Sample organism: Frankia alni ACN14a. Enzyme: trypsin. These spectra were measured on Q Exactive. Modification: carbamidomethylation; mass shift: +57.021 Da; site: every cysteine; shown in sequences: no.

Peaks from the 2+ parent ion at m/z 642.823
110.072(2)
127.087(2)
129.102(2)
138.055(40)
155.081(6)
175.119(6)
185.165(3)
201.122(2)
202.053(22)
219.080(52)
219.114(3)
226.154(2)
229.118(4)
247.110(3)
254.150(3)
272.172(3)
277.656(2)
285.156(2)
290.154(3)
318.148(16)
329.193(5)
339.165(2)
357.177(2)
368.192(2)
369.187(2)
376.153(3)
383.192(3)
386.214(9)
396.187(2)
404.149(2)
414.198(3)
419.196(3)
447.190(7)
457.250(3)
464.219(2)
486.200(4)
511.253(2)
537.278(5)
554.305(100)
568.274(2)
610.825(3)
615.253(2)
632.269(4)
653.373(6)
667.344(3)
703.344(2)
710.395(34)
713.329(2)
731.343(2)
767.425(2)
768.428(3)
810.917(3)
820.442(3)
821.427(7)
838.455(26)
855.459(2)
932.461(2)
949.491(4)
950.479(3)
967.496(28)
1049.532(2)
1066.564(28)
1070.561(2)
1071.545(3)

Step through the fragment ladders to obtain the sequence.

The precursor appears at m/z 642.823 with charge 2+; its neutral mass is 1283.631 Da.

From the C-terminus, the y series, with water plus one proton (19.018) as its origin:
y1 175.119: +156.101 = R
y3 329.193: +154.074 = a gap, perhaps G + P
y4 386.214: +57.021 = G
y5 457.250: +71.036 = A
y6 554.305: +97.055 = P
y7 653.373: +99.068 = V
y8 710.395: +57.022 = G
y9 838.455: +128.060 = Q
y10 967.496: +129.041 = E
y11 1066.564: +99.068 = V
The whole peptide (MH+) lies 218.07 above the last y ion, matching a gap, perhaps A + M(+15.99), or M + S

b series, N-terminal end first, starting from the mass of a proton (1.007):
b2 219.080: +218.073 = a gap, perhaps A + M(+15.99), or M + S
b3 318.148: +99.068 = V
b4 447.190: +129.042 = E
b6 632.269: +185.079 = a gap, perhaps A + N, or G + Q
b7 731.343: +99.074 = V

That gives [218.073]VEQGVPAG[154.074]R; these steps do not settle the rest.

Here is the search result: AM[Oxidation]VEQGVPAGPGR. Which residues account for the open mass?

AM[Oxidation] weighs 218.073, for the gap of 218.073.
PG weighs 154.074, for the gap of 154.074.
Its calculated mass is 1283.629 Da, and the precursor gives 1283.631.

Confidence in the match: 0.99
Peak assignments: 554.305 is y(6), 219.080 is b(2), 710.395 is y(8), 1066.564 is y(11), 967.496 is y(10), 838.455 is y(9), 318.148 is b(3), 386.214 is y(4), 821.427 is y(9)-NH3, 447.190 is b(4), 653.373 is y(7), 175.119 is y(1), 155.081 is b(2)-CH4SO, 537.278 is y(6)-NH3, 329.193 is y(3), 229.118 is internal-VE, 949.491 is y(10)-H2O, 632.269 is b(6), 376.153 is internal-M[Oxidation]VE, 419.196 is a(4), 247.110 is internal-M[Oxidation]V, 219.114 is internal-M[Oxidation]V-CO, 254.150 is b(3)-CH4SO, 383.192 is b(4)-CH4SO, 457.250 is y(5), 667.344 is b(7)-CH4SO, 290.154 is a(3), 610.825 is precursor-CH4SO^2+, 414.198 is internal-VEQG, 357.177 is internal-VEQ, 369.187 is y(4)-NH3, 201.122 is internal-VE-CO, 731.343 is b(7), 285.156 is internal-QGV, 339.165 is internal-VEQ-H2O, 568.274 is b(6)-CH4SO, 277.656 is y(6)^2+, 1049.532 is y(11)-NH3, 713.329 is b(7)-H2O, 511.253 is b(5)-CH4SO, 703.344 is a(7)